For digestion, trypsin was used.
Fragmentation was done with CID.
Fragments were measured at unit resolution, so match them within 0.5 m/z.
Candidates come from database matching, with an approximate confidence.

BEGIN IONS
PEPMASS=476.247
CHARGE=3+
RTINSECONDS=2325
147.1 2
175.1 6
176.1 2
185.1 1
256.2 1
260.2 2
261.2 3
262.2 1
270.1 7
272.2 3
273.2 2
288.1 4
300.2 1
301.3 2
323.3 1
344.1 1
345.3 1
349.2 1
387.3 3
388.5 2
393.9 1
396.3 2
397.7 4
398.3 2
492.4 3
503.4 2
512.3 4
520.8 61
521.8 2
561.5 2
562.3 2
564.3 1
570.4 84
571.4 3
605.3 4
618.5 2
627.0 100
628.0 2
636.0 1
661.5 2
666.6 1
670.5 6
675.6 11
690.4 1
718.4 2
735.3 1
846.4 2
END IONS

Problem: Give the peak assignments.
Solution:
175.1 b2
270.1 b3-H2O
288.1 b3
387.3 b4
492.4 y8^2
520.8 y9^2
570.4 y10^2
605.3 y5
627.0 y11^2
670.5 y12^2
718.4 y6
846.4 y7

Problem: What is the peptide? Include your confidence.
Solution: SSLVGHQIQQSDK
Confidence in the match: 99%
Alternative assignments: none in contention

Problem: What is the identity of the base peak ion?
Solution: mz=627.0; ion=y11^2; description=the last 11 residues (LVGHQIQQSDK), charge 2+